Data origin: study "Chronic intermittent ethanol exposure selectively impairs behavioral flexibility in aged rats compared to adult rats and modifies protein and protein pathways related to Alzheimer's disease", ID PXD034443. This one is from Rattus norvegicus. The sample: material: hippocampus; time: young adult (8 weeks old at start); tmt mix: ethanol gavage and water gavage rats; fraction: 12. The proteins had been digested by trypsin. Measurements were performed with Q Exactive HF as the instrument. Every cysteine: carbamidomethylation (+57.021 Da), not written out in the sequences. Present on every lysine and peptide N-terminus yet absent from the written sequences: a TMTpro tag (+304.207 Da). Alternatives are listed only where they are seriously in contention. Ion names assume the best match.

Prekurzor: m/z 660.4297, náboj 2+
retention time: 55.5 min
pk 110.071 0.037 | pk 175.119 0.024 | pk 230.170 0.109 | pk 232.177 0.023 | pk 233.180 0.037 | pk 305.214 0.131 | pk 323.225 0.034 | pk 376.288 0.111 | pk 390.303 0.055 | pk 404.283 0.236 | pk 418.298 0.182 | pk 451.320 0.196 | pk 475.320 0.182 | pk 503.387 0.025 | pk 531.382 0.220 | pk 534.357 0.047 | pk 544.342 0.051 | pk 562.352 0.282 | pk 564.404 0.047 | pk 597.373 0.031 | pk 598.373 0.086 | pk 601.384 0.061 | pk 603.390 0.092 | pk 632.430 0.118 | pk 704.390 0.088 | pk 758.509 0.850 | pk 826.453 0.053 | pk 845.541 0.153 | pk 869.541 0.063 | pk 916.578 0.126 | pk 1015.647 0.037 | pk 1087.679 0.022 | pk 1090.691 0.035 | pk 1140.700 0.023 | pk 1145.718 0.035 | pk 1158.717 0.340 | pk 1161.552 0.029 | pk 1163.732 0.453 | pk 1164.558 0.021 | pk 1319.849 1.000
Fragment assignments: 1319.849 [p]; 758.509 [y4]; 562.352 [b3]; 404.283 [b1]; 451.320 [y1]; 475.320 [b2]; 845.541 [y5]; 305.214 [tag ion]; 916.578 [y6]; 376.288 [a1]; 869.541 [b6]; 544.342 [b3-H2O]; 534.357 [a3]; 564.404 [y2]
Possible identities:
- VASPPIK, 98%
Modifications: only the fixed ones
Intensity explained: 60%
Backbone bonds with an ion: 5 of 6
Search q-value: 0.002
Stretches of unproven order: none